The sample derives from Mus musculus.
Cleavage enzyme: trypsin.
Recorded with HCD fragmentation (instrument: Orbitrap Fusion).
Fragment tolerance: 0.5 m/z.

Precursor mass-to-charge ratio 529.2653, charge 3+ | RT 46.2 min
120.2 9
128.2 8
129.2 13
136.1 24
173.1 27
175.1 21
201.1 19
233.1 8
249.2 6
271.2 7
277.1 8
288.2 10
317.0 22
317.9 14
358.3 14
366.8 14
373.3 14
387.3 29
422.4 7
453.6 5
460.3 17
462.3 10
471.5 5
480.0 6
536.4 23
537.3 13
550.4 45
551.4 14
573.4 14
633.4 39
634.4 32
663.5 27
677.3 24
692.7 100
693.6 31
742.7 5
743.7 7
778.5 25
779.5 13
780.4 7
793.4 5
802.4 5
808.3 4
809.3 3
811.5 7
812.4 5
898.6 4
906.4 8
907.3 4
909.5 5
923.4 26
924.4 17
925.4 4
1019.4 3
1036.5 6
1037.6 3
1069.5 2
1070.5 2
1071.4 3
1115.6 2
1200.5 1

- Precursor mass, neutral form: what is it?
  The expression (m/z − 1.00728) × 3 evaluates to 1584.774 Da.

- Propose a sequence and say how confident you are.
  {"GGREYNMDLYVLR": "near certain"}

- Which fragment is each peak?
  imm(Y) = 136.1; y1 = 175.1; y2 = 288.2; y3 = 387.3; b8++ = 462.3; y4 = 550.4; y4 13C = 551.4; y5 = 663.5; b6 = 677.3; y6 = 778.5; y6 13C = 779.5; b7 = 808.3; b8-NH3 = 906.4; b8-NH3 13C = 907.3; y7 = 909.5; b8 = 923.4; b8 13C = 924.4; b9-NH3 = 1019.4; b9 = 1036.5; b9 13C = 1037.6

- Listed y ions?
  y1, y2, y3, y4, y5, y6 and y7.